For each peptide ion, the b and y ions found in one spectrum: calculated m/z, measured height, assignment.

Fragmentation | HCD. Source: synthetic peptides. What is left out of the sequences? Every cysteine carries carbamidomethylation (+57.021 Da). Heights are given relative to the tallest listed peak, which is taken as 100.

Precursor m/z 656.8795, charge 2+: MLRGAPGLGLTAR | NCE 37
175.119:79 <y(1)>
245.132:13 <b(2)>
246.156:7 <y(2)>
347.204:7 <y(3)>
392.737:6 <y(8)++>
398.729:5 <b(8)++>
401.233:21 <b(3)>
427.239:12 <b(9)++>
458.254:5 <b(4)>
460.288:4 <y(4)>
483.781:3 <b(10)++>
517.309:12 <y(5)>
529.292:18 <b(5)>
534.305:7 <b(11)++>
534.817:19 <y(11)++>
591.359:6 <y(12)++>
683.366:16 <b(7)>
687.415:11 <y(7)>
784.468:100 <y(8)>
796.450:15 <b(8)>
853.471:53 <b(9)>
855.505:14 <y(9)>
912.526:71 <y(10)>
966.555:17 <b(10)>
1067.603:9 <b(11)>
1138.640:6 <b(12)>

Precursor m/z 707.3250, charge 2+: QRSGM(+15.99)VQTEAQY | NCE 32
182.081:27 <y(1)>
285.167:16 <b(2)>
310.140:39 <y(2)>
338.166:10 <b(6)++>
372.199:2 <b(3)>
381.177:13 <y(3)>
402.195:31 <b(7)++>
429.220:3 <b(4)>
452.719:39 <b(8)++>
510.219:2 <y(4)>
517.240:35 <b(9)++>
552.759:28 <b(10)++>
576.256:35 <b(5)>
616.788:5 <b(11)++>
675.324:67 <b(6)>
803.383:100 <b(7)>
904.431:38 <b(8)>
1033.473:97 <b(9)>
1104.510:87 <b(10)>
1232.569:12 <b(11)>

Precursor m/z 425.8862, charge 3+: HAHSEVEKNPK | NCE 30
147.113:44 <y(1)>
173.585:13 <b(3)++>
209.103:80 <b(2)>
217.101:25 <b(4)++>
244.166:100 <y(2)>
281.622:78 <b(5)++>
331.156:20 <b(6)++>
346.162:48 <b(3)>
357.711:13 <y(6)++>
358.208:50 <y(3)>
433.194:18 <b(4)>
486.303:35 <y(4)>
534.278:34 <y(9)++>
562.237:62 <b(5)>
569.796:16 <y(10)++>
615.346:73 <y(5)>
661.305:15 <b(6)>
714.414:67 <y(6)>
843.457:12 <y(7)>

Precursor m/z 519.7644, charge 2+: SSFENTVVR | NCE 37
175.071:19 <b(2)>
175.119:41 <y(1)>
274.187:20 <y(2)>
322.140:3 <b(3)>
373.256:19 <y(3)>
474.303:32 <y(4)>
588.346:100 <y(5)>
717.389:85 <y(6)>
864.457:47 <y(7)>
951.489:3 <y(8)>

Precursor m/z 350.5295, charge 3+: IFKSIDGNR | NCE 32
175.119:18 <y(1)>
289.162:2 <y(2)>
346.183:59 <y(3)>
395.214:8 <y(7)++>
461.210:23 <y(4)>
468.749:1 <y(8)++>
476.287:1 <b(4)>
574.294:16 <y(5)>
661.326:100 <y(6)>
789.421:5 <y(7)>

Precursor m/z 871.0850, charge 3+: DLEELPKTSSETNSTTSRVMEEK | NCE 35
147.113:27 <y(1)>
229.118:100 <b(2)>
276.155:23 <y(2)>
358.161:95 <b(3)>
405.198:9 <y(3)>
487.203:72 <b(4)>
536.238:11 <y(4)>
540.771:3 <y(9)++>
584.287:10 <y(10)++>
600.288:9 <b(5)>
635.307:4 <y(5)>
641.309:5 <y(11)++>
691.833:8 <y(12)++>
756.354:3 <y(13)++>
791.408:5 <y(6)>
799.870:4 <y(14)++>
843.386:12 <y(15)++>
878.440:11 <y(7)>
893.910:32 <y(16)++>
957.957:20 <y(17)++>
979.488:23 <y(8)>
988.974:10 <b(18)++>
1006.484:92 <y(18)++>
1063.026:11 <y(19)++>
1080.535:19 <y(9)>
1127.547:5 <y(20)++>
1167.567:21 <y(10)>
1168.550:10 <b(21)++>
1192.068:2 <y(21)++>
1229.590:3 <b(11)>
1281.610:15 <y(11)>
1382.658:8 <y(12)>
1511.701:3 <y(13)>

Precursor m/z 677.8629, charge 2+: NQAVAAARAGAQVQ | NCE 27
147.076:20 <y(1)>
243.109:95 <b(2)>
246.145:16 <y(2)>
314.146:95 <b(3)>
374.203:3 <y(3)>
413.214:35 <b(4)>
427.236:3 <b(9)++>
445.241:1 <y(4)>
484.251:10 <b(5)>
491.265:3 <b(11)++>
555.289:33 <b(6)>
573.299:3 <y(6)>
604.828:8 <b(13)++>
626.326:5 <b(7)>
729.400:12 <y(7)>
782.427:10 <b(8)>
800.437:24 <y(8)>
853.464:5 <b(9)>
871.474:39 <y(9)>
910.485:6 <b(10)>
942.512:100 <y(10)>
981.522:11 <b(11)>
1041.580:46 <y(11)>
1109.581:20 <b(12)>
1112.617:58 <y(12)>
1208.649:10 <b(13)>

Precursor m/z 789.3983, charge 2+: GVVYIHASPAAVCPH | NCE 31
156.077:73 <y(1)>
157.097:4 <b(2)>
253.130:100 <y(2)>
256.166:46 <b(3)>
413.160:31 <y(3)>
414.224:5 <b(8)++>
419.229:32 <b(4)>
498.269:1 <b(10)++>
512.229:6 <y(4)>
523.745:33 <y(10)++>
533.788:4 <b(11)++>
580.287:12 <y(11)++>
583.266:6 <y(5)>
654.303:2 <y(6)>
661.819:10 <y(12)++>
669.372:19 <b(6)>
711.353:7 <y(13)++>
740.409:30 <b(7)>
751.356:36 <y(7)>
827.441:25 <b(8)>
838.388:29 <y(8)>
909.425:29 <y(9)>
995.531:7 <b(10)>
1046.484:43 <y(10)>
1066.568:14 <b(11)>
1159.568:10 <y(11)>
1165.636:18 <b(12)>
1322.631:5 <y(12)>
1325.667:23 <b(13)>
1421.699:3 <y(13)>